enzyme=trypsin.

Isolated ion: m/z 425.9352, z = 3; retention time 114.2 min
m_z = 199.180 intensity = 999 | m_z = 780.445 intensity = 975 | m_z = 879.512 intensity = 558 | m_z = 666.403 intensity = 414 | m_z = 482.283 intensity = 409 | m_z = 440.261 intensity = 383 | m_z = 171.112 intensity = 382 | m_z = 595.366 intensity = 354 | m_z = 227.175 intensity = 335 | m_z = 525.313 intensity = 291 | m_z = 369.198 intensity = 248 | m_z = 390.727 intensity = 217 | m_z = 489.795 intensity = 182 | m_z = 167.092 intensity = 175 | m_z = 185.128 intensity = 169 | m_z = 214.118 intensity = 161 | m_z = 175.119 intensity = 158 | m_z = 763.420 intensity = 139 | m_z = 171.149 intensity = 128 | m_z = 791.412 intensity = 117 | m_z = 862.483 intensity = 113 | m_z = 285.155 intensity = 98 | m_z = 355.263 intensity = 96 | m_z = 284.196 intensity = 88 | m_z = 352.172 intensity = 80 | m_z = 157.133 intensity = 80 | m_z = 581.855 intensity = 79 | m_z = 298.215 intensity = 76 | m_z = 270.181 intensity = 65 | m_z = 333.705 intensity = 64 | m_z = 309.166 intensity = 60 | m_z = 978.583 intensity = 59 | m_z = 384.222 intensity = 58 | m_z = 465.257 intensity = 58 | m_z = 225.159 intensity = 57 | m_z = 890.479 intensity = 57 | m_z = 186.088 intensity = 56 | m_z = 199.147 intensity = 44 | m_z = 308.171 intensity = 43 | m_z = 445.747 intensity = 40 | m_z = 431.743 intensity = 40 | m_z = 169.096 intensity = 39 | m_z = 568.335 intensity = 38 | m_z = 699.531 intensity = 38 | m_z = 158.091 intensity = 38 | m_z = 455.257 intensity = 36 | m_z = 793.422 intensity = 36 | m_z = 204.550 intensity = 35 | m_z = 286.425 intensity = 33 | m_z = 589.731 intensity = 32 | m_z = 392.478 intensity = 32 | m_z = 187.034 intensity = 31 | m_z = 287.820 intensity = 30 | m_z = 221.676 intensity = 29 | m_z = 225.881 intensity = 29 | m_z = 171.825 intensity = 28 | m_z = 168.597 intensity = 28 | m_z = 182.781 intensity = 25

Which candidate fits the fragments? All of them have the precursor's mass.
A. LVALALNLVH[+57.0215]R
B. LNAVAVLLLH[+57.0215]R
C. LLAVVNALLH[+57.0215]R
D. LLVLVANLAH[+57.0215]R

C, peptide LLAVVNALLH[+57.0215]R. Number of matched b and y ions: 6 for A, 6 for B, 16 for C and 5 for D.

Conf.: 90%
Peak assignments:
y(1)	175.12
y(2)	369.20
y(3)	482.28
y(4)	595.37
y(5)	666.40
y(5) 2+	333.71
y(6)	780.45
y(6) 2+	390.73
y(7)	879.51
y(7) 2+	440.26
y(8)	978.58
y(8) 2+	489.80
y(9) 2+	525.31
y(10) 2+	581.86
b(2)	227.18
b(3)	298.22
y(1)-NH3	158.09
y(2)-NH3	352.17
y(3)-NH3	465.26
y(6)-NH3	763.42
y(7)-NH3	862.48
y(7)-NH3 2+	431.74
a(2)	199.18
internal LA-CO	157.13
internal AV	171.11
internal LA	185.13
internal NA	186.09
internal VN	214.12
internal AVV	270.18
internal LAV	284.20
internal VNA	285.16
internal LH[+57.0215]	308.17
internal AVVN	384.22